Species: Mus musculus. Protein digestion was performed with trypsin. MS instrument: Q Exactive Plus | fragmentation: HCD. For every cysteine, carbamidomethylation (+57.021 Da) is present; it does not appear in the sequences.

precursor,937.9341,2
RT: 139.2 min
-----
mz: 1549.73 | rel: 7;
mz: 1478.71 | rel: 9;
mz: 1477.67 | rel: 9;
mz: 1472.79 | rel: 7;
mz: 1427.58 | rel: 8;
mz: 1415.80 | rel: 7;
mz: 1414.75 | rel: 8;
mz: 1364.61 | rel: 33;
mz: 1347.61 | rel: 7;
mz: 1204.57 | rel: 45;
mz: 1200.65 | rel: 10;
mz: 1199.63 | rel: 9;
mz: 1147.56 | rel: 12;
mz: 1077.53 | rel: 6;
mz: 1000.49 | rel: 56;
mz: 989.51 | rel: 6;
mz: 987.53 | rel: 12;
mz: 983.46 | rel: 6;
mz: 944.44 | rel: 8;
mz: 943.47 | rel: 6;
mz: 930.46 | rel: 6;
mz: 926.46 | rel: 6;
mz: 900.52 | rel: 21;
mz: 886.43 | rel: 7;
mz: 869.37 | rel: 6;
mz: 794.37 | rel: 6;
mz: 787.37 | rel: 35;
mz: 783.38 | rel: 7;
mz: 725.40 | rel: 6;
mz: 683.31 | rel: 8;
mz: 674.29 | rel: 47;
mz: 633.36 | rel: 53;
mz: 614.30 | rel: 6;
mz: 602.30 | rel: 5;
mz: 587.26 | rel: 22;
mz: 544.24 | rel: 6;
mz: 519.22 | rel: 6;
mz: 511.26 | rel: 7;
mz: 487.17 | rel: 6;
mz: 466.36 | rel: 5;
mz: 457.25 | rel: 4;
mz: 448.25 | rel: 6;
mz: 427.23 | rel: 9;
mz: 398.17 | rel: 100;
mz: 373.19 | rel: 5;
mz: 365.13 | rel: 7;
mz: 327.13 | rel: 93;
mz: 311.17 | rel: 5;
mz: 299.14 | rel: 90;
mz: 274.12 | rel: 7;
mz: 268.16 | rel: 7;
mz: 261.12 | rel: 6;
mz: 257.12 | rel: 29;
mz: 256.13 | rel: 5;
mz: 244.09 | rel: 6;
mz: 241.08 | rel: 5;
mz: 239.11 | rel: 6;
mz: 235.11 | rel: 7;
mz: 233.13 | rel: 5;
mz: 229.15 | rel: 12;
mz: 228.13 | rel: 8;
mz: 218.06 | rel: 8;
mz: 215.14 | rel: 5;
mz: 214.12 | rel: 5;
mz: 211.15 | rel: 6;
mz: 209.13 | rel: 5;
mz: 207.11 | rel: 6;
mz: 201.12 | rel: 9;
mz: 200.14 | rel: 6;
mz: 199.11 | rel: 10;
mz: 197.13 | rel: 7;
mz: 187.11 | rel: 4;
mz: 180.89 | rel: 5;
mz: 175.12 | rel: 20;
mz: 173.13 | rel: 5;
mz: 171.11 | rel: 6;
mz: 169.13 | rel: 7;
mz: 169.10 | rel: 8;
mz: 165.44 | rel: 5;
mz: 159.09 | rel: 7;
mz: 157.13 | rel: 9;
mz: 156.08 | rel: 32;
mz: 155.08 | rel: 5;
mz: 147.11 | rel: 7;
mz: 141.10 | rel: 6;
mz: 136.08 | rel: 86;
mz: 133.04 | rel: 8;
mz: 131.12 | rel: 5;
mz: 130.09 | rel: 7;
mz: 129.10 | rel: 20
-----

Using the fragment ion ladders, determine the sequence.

The precursor ion (m/z 937.9341, charge 2+) has a neutral mass of 1873.854 Da.

y series read C-terminus first; origin at water plus a proton (19.018):
y1 156.08: +137.06 = H
y2 257.12: +101.04 = T
y4 427.23: +170.11 = a gap that may be A + V, or G + L/I (this step gives no order)
y5 587.26: +160.03 = C(+57.02)
y6 674.29: +87.03 = S
y7 787.37: +113.08 = L/I
y8 886.43: +99.06 = V
y(n) 1000.49: +114.06 = perhaps N, or G + G
y(n) 1147.56: +147.07 = F
y(n) 1204.57: +57.01 = G
y(n) 1364.61: +160.04 = C(+57.02)
From: last y ion; to: whole peptide (MH+); difference: 510.25 = an open gap

With a proton (1.007) as the starting point, the b ladder from the N-terminus reads:
b2 327.13: +326.12 = perhaps Y + Y
b3 398.17: +71.04 = A
b4 511.26: +113.09 = L/I

From these steps alone: <326.12>ALCGF<114.06>VLSC<170.11>TH. I and L are not distinguished.

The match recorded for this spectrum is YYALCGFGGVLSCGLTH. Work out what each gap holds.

The gap of 326.12 is YY, calculated 326.127.
The gap of 114.06 is GG, calculated 114.043.
The gap of 170.11 is GL, calculated 170.106.
Calculated mass 1873.849 Da; observed 1873.854 Da.

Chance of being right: 0.99
Peak assignments:
imm C(cam): 133.04
imm Y: 136.08
y1: 156.08
GL internal: 171.11
LS-CO internal: 173.13
LT-H2O internal: 197.13
LS internal: 201.12
YA-CO internal: 207.11
LT internal: 215.14
CG internal: 218.06
YA internal: 235.11
y2-H2O: 239.11
y2: 257.12
LC internal: 274.12
a2: 299.14
b2: 327.13
CGF internal: 365.13
b3: 398.17
y4: 427.23
b4: 511.26
y5: 587.26
y6: 674.29
y7: 787.37
y8: 886.43
y9: 943.47
y10: 1000.49
y11: 1147.56
y12: 1204.57
y13: 1364.61
y14: 1477.67